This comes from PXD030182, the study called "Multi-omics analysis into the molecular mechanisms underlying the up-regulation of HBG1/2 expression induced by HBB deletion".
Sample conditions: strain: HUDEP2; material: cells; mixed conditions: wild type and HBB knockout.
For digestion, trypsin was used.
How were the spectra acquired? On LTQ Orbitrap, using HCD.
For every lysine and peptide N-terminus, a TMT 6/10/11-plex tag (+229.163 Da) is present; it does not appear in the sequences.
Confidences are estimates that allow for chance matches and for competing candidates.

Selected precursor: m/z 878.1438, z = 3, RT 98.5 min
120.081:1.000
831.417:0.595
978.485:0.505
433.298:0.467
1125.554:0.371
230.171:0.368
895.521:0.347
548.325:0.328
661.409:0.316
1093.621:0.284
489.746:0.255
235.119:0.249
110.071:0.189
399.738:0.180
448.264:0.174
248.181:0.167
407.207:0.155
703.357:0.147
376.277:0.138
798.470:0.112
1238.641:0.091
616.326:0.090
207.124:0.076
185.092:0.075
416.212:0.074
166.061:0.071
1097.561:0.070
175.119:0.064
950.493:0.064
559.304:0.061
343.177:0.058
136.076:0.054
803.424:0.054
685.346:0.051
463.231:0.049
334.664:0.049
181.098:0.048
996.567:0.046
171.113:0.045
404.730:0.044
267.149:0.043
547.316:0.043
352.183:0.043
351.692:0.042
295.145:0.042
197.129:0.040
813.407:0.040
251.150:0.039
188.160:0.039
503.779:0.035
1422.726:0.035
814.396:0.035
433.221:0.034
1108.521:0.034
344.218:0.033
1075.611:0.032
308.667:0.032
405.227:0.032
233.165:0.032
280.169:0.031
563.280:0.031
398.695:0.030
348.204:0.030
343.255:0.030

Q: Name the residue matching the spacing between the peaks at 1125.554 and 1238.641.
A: The residue mass of leucine or isoleucine (L/I) is 113.084, which matches the gap of 113.087.

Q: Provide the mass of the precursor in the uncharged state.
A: M = (m/z − 1.00728) × 3 = 2631.410 Da.

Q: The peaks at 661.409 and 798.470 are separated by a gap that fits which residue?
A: The gap comes to 137.061. The residue that fits is histidine (H), residue mass 137.059.

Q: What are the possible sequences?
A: NTNGSQFFITTVPTPHLDGK - very high, 99%

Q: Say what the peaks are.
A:
m/z 110.071: imm H
m/z 120.081: imm F
m/z 197.129: internal VP
m/z 207.124: internal PH-CO
m/z 230.171: cleaved tag
m/z 235.119: internal PH
m/z 251.150: internal HL
m/z 267.149: internal FF-CO
m/z 295.145: internal FF
m/z 344.218: b1
m/z 348.204: internal PHL
m/z 376.277: y1
m/z 399.738: y5²⁺
m/z 433.221: internal PTPH
m/z 433.298: y2
m/z 448.264: y6²⁺
m/z 463.231: internal PHLD
m/z 547.316: y8²⁺
m/z 548.325: y3
m/z 559.304: b3
m/z 616.326: b4
m/z 661.409: y4
m/z 685.346: b5-H2O
m/z 703.357: b5
m/z 798.470: y5
m/z 803.424: a6
m/z 813.407: b6-H2O
m/z 814.396: b6-NH3
m/z 831.417: b6
m/z 895.521: y6
m/z 950.493: a7
m/z 978.485: b7
m/z 996.567: y7
m/z 1075.611: y8-H2O
m/z 1093.621: y8
m/z 1097.561: a8
m/z 1108.521: b8-NH3
m/z 1125.554: b8
m/z 1238.641: b9
m/z 1422.726: b11-H2O

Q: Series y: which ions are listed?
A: y1, y2, y3, y4, y5, y6, y7 and y8.

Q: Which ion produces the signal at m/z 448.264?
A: m/z: 448.264 | Ion: y6²⁺ | Description: the last 6 residues (PHLDGK), charge 2+